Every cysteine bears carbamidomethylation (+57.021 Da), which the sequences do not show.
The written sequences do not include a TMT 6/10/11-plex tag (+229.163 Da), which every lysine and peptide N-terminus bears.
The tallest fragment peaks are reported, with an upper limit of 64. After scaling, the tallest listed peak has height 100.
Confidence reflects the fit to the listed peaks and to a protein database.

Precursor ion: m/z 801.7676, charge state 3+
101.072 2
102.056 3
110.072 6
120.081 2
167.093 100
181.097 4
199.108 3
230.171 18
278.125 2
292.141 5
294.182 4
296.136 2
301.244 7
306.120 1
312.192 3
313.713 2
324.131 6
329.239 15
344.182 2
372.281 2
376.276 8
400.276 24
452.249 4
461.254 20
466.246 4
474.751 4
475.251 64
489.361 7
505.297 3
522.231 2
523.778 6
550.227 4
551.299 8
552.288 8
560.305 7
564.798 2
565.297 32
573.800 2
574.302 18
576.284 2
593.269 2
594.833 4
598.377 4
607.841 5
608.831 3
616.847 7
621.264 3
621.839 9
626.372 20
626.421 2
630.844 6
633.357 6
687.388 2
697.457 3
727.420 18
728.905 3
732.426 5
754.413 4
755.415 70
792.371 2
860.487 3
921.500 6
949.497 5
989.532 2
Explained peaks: y1 +K = 376.276, y2 +L = 489.361, y3 +H = 626.421, y3 2+ = 313.713, y4 +A = 697.457, b2 +FQ = 505.297, b3 +Q = 633.357, b4 +V = 732.426, b5 +Q = 860.487, b6 +E = 989.532, Imm-Q = 101.072, Imm-E = 102.056, Imm-H = 110.072, Imm-F = 120.081, cleaved tag = 230.171
Best match: FQQVQEQM(ox)EAEIAHLK
Confidence: highly likely, 90%
PTMs: oxidation on M8
Monoisotopic mass: 2402.2670 Da
Precursor mass error: +5.8 ppm
Explained intensity: 11%
Backbone bonds with an ion: 9 of 15
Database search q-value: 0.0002
Protein's organism: Mus musculus
Observed mass: 2402.281 Da
Stretches of unproven order: F1-Q2, Q7-I12

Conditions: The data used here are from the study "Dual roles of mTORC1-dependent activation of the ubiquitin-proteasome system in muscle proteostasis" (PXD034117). The sample comes from Mus musculus. Experimental condition: material: skeletal muscle. The sample was digested using trypsin. Which instrument? Q Exactive HF.